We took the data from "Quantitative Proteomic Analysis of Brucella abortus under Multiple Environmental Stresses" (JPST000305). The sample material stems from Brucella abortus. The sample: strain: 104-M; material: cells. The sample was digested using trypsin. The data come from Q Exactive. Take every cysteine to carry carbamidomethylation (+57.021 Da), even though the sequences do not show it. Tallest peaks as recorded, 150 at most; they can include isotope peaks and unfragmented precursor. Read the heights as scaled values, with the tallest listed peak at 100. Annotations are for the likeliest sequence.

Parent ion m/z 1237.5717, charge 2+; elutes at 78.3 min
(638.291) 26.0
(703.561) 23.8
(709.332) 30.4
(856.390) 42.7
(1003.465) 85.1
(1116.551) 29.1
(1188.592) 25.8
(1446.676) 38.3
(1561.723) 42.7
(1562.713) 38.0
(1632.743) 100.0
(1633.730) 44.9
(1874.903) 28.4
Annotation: y(15) (1632.743), y(9) (1003.465), y(8) (856.390), y(14) (1561.723), y(13) (1446.676), y(14)+i (1562.713), y(7) (709.332), y(10) (1116.551), y(17) (1874.903), y(6) (638.291)
Suggested sequence: GEEGVQELADMQALFFAGGYEGR (confidence 90%)
Molecular formula: C108H160N28O37S
Monoisotopic mass: 2473.1220 Da
Mass error: +2.8 ppm
Matched intensity: 83%
Protein match: Histidine--tRNA ligase (hisS, Q579Q8)
Organism: Brucella abortus
Residues the ladder does not order: G1-Q6, E7-L8, M11-A13, G18-R23